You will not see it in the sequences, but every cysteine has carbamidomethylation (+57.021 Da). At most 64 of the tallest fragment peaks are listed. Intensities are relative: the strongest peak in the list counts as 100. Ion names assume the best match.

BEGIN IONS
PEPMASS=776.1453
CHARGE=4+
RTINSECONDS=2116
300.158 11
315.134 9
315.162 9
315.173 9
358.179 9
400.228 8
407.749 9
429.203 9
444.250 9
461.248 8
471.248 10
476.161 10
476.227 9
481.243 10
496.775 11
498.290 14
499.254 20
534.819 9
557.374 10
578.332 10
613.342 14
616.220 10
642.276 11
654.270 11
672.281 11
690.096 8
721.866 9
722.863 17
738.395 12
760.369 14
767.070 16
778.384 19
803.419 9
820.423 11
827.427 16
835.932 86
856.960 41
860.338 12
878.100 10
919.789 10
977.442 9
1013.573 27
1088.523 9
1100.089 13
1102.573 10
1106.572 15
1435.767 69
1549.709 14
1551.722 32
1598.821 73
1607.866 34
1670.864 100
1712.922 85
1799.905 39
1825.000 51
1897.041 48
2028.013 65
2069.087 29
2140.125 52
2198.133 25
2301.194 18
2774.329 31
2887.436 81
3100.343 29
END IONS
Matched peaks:
- 471.248: internal-LDLE
- 767.070: y21(3+)
- 827.427: y15-NH3(2+)
- 835.932: y15(2+)
- 919.789: b26(3+)
- 1670.864: y15
- 1799.905: y16
- 2028.013: y18
- 2198.133: y20
- 2774.329: y26
- 2887.436: y27
Call: TLIGSDDTTGLDLEPVQRPSKDEAM(+15.99)AAVR
Confidence: 0.90
Formula: C129H217N37O49S | Calculated monoisotopic mass: 3100.5347 Da | Precursor mass error: +5.6 ppm | Backbone bonds with an ion: 8 of 28 | Organism: Caulobacter vibrioides | Measured neutral mass: 3100.552 Da | Order taken from the database: T1-L2, G4-T8, G10-L11, D12-L13, P15-A26, A27-R29
Apparently also in the isolation window: LAAGDAILYPSTSLHHVTTVTR/3 at m/z 775.08, with b6 499.254, y13 1435.767, y14 1598.821, y16 1825.000

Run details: The sample is from Caulobacter vibrioides NA1000. The sample: strain: NA1000; material: whole cells. The protein sample was treated with trypsin for digestion. Instrument | timsTOF Pro.